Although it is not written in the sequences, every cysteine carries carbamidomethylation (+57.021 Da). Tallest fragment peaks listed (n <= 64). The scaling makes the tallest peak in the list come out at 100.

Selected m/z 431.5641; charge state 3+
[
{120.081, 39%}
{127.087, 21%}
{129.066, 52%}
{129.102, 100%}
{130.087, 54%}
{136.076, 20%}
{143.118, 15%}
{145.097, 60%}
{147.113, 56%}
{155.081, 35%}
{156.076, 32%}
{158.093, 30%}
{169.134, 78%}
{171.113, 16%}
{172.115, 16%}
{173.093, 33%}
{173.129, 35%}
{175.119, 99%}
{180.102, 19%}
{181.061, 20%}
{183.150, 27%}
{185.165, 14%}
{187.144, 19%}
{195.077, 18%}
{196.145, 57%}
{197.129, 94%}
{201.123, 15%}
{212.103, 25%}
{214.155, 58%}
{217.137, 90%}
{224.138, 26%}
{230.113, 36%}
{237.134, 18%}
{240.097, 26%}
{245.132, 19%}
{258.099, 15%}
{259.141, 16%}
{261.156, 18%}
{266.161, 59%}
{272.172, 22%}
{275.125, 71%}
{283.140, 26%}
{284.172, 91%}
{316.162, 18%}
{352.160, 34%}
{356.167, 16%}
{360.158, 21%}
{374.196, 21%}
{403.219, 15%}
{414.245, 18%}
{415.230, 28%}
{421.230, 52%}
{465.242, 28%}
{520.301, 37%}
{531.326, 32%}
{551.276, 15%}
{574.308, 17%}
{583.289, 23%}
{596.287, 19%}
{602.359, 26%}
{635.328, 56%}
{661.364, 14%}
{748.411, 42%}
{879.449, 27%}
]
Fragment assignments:
129.10	y1-H2O
284.17	y2
145.10	a2
266.16	y2-H2O
635.33	y5
147.11	y1
130.09	y1-NH3
421.23	y3
748.41	y6
520.30	y4
155.08	b2-H2O
352.16	internal DVH
173.09	b2
879.45	y7
283.14	b3-H2O
360.16	internal MLD
374.20	internal VHH
403.22	y3-H2O
Hits:
#1 ATQIMLDVHHK (confidence 99%)
Modifications: none
Chemical formula: C56H93N17O16S
Calculated monoisotopic mass: 1291.6707 Da
Precursor mass error: -0.2 ppm
Precursor neutral mass: 1291.670 Da

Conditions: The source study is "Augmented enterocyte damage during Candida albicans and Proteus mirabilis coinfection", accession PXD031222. The study covers Candida albicans and Proteus mirabilis HI4320. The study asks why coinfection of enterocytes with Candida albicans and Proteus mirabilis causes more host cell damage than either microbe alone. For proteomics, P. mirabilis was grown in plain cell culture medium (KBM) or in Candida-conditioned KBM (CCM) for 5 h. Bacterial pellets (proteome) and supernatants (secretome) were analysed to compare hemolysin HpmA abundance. Experimental condition: strain: HI4320; medium: KBM cell culture medium; treatment: none (unconditioned medium); time: 5 h. The digestion used trypsin. Tandem mass spectra were obtained on Q Exactive HF.